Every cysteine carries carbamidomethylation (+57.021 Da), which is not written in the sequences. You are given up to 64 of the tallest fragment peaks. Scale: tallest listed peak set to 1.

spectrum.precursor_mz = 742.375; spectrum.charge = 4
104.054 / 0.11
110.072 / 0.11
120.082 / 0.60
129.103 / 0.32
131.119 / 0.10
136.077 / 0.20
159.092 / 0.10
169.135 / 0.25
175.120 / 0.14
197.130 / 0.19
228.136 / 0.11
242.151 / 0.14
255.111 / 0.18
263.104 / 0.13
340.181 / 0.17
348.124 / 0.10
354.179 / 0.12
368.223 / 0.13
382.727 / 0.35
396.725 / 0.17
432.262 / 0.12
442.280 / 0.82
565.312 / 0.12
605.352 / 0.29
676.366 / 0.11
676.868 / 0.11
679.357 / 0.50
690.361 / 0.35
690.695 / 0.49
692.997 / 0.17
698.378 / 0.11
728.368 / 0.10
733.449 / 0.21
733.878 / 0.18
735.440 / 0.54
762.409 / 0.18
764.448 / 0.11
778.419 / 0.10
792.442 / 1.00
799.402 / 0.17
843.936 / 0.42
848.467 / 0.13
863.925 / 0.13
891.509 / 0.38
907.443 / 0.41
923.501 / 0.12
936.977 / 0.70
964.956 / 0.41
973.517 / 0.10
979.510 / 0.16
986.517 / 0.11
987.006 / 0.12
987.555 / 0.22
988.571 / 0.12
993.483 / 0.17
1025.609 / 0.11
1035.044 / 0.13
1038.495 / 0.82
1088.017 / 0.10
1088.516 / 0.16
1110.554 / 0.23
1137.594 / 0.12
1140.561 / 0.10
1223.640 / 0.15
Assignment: LQSHVNIVFDSEMDKLMMDKYPGIR (confident)
Mods: none
Explained intensity: 57%
Bond coverage: 19 of 24
Protein: DNA-directed RNA polymerase I subunit RPA1 (POLR1A, O95602)
Residues: 394-418
Observed mass: 2965.471 Da
Peak annotations: b7 792.442, y17(2+) 1038.495, y4 442.280, Imm-F 120.082, b6 679.357, y15(2+) 907.443, y16(2+) 964.956, b8 891.509, y5 605.352, y9 1110.554, y6 733.449, Imm-Y 136.077, y12(2+) 733.878, b6(2+) 340.181, y13(2+) 799.402, b7(2+) 396.725, y18(2+) iso1 1088.516, y8 979.510, y10 1223.640, b2 242.151, y1 175.120, y7 848.467, y14(2+) 863.925, int. FD 263.104, b5 565.312, y11(2+) iso1 676.868, a7 764.448, y11(2+) 676.366, Imm-M 104.054, int. NI 228.136, Imm-H 110.072, y18(2+) 1088.017, int. SEM 348.124

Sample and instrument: Sampled organism(s): Homo sapiens. Conditions of this sample: extract: whole proteome; method: triplex SILAC (light/medium/heavy), basic reversed-phase fractionation, Q Exactive; silac mix: light DMSO, medium lenalidomide 1 uM, heavy lenalidomide 10 uM; fraction: 19. Digested with trypsin. For these spectra the fragmentation method was HCD.